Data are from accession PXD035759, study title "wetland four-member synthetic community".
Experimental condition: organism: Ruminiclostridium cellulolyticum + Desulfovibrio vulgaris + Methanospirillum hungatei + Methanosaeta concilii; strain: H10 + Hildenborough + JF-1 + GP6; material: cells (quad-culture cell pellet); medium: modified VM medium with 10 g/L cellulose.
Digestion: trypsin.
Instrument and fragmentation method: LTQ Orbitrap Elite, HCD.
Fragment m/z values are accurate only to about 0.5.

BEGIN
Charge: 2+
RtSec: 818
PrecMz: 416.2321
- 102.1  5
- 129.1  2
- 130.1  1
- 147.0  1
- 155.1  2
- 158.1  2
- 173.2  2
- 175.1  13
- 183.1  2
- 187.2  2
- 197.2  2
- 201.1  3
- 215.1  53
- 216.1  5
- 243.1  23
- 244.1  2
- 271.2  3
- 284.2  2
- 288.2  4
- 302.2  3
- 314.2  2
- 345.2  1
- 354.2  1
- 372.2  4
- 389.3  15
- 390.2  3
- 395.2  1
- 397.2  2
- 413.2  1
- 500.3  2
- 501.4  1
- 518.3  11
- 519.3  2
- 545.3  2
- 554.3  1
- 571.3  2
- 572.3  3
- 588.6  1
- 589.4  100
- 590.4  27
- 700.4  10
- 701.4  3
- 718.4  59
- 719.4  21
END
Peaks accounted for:
589.4 → y5
718.4 → y6
215.1 → a2
590.4 → y5 M+1
243.1 → b2
719.4 → y6 M+1
389.3 → y3
175.1 → y1
518.3 → y4
700.4 → y6-H2O
288.2 → y2
372.2 → y3-NH3
271.2 → y2-NH3
572.3 → y5-NH3
390.2 → y3 M+1
500.3 → y4-H2O
519.3 → y4 M+1
Best hit: IEAETLR
Match confidence: confident, 99%
Mods: none
Chemical formula: C35H62N10O13
Mass error: -0.2 ppm
Share of listed intensity explained: 87%
Protein's organism: Ruminiclostridium cellulolyticum
Neutral mass: 830.450 Da
Order not fixed by the main ion series: none